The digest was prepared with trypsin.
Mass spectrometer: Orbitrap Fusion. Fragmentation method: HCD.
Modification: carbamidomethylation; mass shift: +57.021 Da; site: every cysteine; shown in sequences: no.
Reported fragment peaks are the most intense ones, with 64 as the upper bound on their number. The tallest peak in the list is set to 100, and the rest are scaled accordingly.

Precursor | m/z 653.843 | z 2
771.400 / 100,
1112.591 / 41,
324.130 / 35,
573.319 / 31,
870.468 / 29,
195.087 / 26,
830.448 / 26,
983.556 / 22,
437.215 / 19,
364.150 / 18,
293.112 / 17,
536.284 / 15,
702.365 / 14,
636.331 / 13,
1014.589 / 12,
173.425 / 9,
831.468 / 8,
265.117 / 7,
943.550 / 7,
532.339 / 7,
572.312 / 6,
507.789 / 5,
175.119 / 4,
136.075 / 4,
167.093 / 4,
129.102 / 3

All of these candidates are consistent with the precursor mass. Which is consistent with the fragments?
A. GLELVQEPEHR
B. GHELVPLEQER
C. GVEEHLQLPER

Choose B, GHELVPLEQER. Tally of matched b and y ions: 1 for A, 9 for B and 1 for C.

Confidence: 99%
Fragment ions:
175.119: y1
771.400: y6
870.468: y7
983.556: y8
1112.591: y9
195.087: b2
324.130: b3
437.215: b4
536.284: b5
167.093: a2